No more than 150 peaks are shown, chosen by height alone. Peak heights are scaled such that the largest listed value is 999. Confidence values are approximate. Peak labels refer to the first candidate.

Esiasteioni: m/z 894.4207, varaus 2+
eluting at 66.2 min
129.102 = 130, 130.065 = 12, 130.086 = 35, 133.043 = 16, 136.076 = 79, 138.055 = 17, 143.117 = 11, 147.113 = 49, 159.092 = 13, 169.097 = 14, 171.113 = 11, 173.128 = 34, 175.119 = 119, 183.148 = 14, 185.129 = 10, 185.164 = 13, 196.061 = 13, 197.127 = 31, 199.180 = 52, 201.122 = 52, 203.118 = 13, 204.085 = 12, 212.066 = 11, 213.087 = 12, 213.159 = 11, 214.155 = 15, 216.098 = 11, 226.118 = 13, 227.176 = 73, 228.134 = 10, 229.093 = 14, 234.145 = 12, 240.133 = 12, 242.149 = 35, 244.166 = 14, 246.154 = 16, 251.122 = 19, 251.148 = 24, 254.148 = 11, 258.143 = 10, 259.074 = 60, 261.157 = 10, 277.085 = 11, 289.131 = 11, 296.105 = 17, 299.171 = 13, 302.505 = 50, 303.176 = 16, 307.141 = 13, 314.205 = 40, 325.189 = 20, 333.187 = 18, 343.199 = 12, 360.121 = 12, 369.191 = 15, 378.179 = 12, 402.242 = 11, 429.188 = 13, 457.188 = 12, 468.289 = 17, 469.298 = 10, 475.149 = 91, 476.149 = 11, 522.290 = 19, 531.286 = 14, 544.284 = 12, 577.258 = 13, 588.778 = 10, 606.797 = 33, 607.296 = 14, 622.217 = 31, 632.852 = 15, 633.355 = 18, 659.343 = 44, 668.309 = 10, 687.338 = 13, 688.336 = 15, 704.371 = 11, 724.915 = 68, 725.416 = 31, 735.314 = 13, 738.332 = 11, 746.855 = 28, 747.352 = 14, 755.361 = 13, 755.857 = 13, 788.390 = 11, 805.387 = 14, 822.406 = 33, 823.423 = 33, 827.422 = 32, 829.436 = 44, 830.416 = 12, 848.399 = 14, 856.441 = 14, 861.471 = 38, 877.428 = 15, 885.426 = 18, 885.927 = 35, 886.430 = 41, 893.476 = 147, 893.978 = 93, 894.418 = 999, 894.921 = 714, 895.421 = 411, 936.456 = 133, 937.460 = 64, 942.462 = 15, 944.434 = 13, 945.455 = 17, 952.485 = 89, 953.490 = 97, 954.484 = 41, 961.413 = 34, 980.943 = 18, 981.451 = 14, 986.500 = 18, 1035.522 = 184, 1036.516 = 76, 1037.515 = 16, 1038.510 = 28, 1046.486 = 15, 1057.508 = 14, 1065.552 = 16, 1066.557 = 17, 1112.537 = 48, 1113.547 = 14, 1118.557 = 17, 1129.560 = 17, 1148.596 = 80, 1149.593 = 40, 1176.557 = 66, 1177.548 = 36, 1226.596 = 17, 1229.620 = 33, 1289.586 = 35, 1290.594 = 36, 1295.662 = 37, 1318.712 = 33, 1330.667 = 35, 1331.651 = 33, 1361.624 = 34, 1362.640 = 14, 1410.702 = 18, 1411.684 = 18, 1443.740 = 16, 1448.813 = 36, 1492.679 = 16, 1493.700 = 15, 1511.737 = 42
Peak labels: 175.119 (y1 +R), 402.242 (y3 +NI), 531.286 (y4 +E), 659.343 (y5 +Q), 822.406 (y6 +Y), 936.456 (y7 +N), 1035.522 (y8 +V), 1148.596 (y9 +I), 1295.662 (y10 +F), 1410.702 (y11 +D), 1511.737 (y12 +T), 277.085 (b2 +EM(+15.99)), 805.387 (y6-NH3), 213.087 (b2-CH4SO), 259.074 (b2-H2O), 360.121 (b3-H2O), 475.149 (b4-H2O), 622.217 (b5-H2O), 735.314 (b6-H2O), 885.426 (prec-H2O++), 894.418 (prec++), 136.076 (Y immonium), 476.149 (b4-H2O isotope), 885.927 (prec-H2O++ isotope), 886.430 (prec-H2O++ 2nd isotope), 894.921 (prec++ isotope), 895.421 (prec++ 2nd isotope), 937.460 (y7 isotope), 1036.516 (y8 isotope), 1037.515 (y8 2nd isotope), 1149.593 (y9 isotope)
Proposed peptide: EM(+15.99)TDFIVNYQENIR, 0.99
Elemental formula: C77H118N20O27S; Precursor error: +4.1 ppm; Intensity explained: 54%; Cleavages seen: 11 of 13; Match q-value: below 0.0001; From protein: Aromatic-L-amino-acid decarboxylase (100119990, A0A7M7G4B6); Location: 13-26; Order taken from the database: E1-M2, N12-I13

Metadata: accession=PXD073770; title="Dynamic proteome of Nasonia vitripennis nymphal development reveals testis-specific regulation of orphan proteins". Biological source: Nasonia vitripennis. Protein cleavage by trypsin. The spectra were recorded on Q Exactive HF.